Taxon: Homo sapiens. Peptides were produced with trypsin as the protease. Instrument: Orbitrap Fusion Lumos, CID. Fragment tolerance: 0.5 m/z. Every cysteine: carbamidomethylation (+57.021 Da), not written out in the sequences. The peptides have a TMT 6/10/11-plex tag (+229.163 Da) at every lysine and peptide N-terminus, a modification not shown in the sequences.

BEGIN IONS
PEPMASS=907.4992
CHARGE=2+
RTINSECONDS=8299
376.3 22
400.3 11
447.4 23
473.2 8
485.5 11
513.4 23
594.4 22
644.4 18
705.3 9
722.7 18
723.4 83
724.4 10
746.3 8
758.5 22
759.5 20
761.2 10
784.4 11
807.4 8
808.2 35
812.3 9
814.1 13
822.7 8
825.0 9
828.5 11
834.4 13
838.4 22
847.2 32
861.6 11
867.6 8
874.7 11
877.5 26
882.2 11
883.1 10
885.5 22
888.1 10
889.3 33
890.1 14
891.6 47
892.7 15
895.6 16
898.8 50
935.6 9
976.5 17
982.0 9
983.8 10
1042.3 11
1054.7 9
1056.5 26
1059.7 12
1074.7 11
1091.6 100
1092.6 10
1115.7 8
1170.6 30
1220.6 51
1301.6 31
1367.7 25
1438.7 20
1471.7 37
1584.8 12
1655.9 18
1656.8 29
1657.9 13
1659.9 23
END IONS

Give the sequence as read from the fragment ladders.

Precursor m/z 907.4992 at 2+ works out to 1812.984 Da neutral mass.

Reading the y ions from the C-terminus, with water plus a proton (19.018) as the start:
y1 376.3: +357.3 = K(+229.16)
y2 447.4: +71.1 = A
y3 594.4: +147.0 = F
y4 723.4: +129.0 = E
y5 838.4: +115.0 = D
y7 1056.5: +218.1 = a gap that fits A + F, or A + M(+15.99), or M + S (order open)
y8 1170.6: +114.1 = N
y9 1301.6: +131.0 = M
y11 1471.7: +170.1 = a gap that fits A + V, or G + L/I (order open)
Going from the last y ion to the whole peptide (MH+): 342.3 = L/I with the terminal +229.16

b fragments, read from the N-terminus, starting with one proton (1.007):
b2 400.3: +399.3 = a gap that fits A + V, or G + L/I, after taking off the terminal +229.16 (order open)
b3 513.4: +113.1 = L/I
b4 644.4: +131.0 = M
b5 758.5: +114.1 = N
b7 976.5: +218.0 = a gap that fits A + F, or A + M(+15.99), or M + S (order open)
b8 1091.6: +115.1 = D
b9 1220.6: +129.0 = E
b10 1367.7: +147.1 = F
b11 1438.7: +71.0 = A
What is left from the last b ion to MH+ less water: 357.3 = K(+229.16)

Across the two ladders, b 400.3 to the complement of y 1471.7: 57.0 = G

Putting the steps together: LGLMN(218.0 Da)DEFAK. This is not a full sequence. Each L may be isoleucine.

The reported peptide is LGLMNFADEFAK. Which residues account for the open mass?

The gap of 218.0 is FA, calculated 218.106.
Total: 1812.985 Da calculated, 1812.984 Da from the precursor.

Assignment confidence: 99%
Fragment annotation:
| m/z | ion |
|---|---|
| 376.3 | y1+ |
| 400.3 | b2+ |
| 447.4 | y2+ |
| 485.5 | a3+ |
| 513.4 | b3+ |
| 594.4 | y3+ |
| 644.4 | b4+ |
| 705.3 | y4-H2O+ |
| 723.4 | y4+ |
| 724.4 | y4+ isotope |
| 758.5 | b5+ |
| 838.4 | y5+ |
| 877.5 | a6+ |
| 898.8 | p-H2O++ |
| 976.5 | b7+ |
| 1056.5 | y7+ |
| 1091.6 | b8+ |
| 1092.6 | b8+ isotope |
| 1170.6 | y8+ |
| 1220.6 | b9+ |
| 1301.6 | y9+ |
| 1367.7 | b10+ |
| 1438.7 | b11+ |
| 1471.7 | y11+ |